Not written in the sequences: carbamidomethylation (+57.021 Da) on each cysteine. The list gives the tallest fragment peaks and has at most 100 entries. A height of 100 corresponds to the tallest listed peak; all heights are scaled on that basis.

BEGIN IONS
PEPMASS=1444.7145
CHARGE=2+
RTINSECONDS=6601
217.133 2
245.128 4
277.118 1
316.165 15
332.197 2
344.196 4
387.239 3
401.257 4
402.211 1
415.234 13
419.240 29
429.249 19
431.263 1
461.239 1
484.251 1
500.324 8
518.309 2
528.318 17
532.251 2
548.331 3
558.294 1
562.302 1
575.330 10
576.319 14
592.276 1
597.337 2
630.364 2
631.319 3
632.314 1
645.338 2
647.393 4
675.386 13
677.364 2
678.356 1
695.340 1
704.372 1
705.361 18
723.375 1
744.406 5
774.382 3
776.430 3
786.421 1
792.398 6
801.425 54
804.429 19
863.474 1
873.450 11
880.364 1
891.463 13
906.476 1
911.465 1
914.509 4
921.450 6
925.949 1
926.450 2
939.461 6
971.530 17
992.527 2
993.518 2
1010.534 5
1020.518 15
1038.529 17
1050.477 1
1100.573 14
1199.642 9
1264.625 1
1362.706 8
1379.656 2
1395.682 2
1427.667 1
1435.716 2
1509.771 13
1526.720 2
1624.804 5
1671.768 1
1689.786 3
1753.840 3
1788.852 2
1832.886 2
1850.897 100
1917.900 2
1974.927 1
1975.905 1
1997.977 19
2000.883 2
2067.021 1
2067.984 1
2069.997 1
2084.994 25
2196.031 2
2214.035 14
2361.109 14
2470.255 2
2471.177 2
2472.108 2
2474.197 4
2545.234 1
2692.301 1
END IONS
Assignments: 419.240 -> y3 +PFR | 518.309 -> y4 +V | 575.330 -> y5 +G | 704.372 -> y6 +E | 801.425 -> y7 +P | 914.509 -> y8 +L | 971.530 -> y9 +G | 1100.573 -> y10 +E | 1199.642 -> y11 +V | 1362.706 -> y12 +Y | 1509.771 -> y13 +F | 1624.804 -> y14 +D | 1753.840 -> y15 +E | 1850.897 -> y16 +P | 925.949 -> y16 2+ | 1997.977 -> y17 +F | 2084.994 -> y18 +S | 2214.035 -> y19 +E | 2361.109 -> y20 +F | 2474.197 -> y21 +L | 2545.234 -> y22 +A | 2692.301 -> y23 +F | 344.196 -> b3 +VPF | 415.234 -> b4 +A | 528.318 -> b5 +L | 675.386 -> b6 +F | 804.429 -> b7 +E | 891.463 -> b8 +S | 1038.529 -> b9 +F | 1264.625 -> b11 +PE | 1379.656 -> b12 +D | 1526.720 -> b13 +F | 1689.786 -> b14 +Y | 1788.852 -> b15 +V | 1917.900 -> b16 +E | 1974.927 -> b17 +G | 402.211 -> y3-NH3 | 1832.886 -> y16-H2O | 2067.984 -> y18-NH3 | 2196.031 -> y19-H2O | 786.421 -> b7-H2O | 873.450 -> b8-H2O | 1020.518 -> b9-H2O | 1671.768 -> b14-H2O | 2069.997 -> b18-H2O | 387.239 -> a4 | 500.324 -> a5 | 647.393 -> a6 | 776.430 -> a7 | 1010.534 -> a9 | 1435.716 -> parent-H2O 2+ | 217.133 -> int(PF-CO) | 245.128 -> int(PF) | 277.118 -> int(FE) | 316.165 -> int(PFA) | 332.197 -> int(FAL) | 429.249 -> int(PFAL) | 461.239 -> int(ALFE) | 576.319 -> int(PFALF) | 705.361 -> int(PFALFE) | 926.450 -> y16 2+ isotope
Top candidate: VPFALFESFPEDFYVEGLPEGVPFR
Certainty: highly likely
Elemental formula: C141H194N28O38
Share of listed intensity explained: 88%
Cleavages seen: 21 of 24
Measured neutral mass: 2887.414 Da
Order taken from the database: V1-P2, P23-R25

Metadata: Species of origin: Homo sapiens. Conditions of this sample: strain: U2OS; treatment: hydroxyurea; time: 2 h; extract: His10-SUMO-2 conjugate purification (denaturing). The peptides result from digestion with trypsin. Note that fragmentation was by HCD.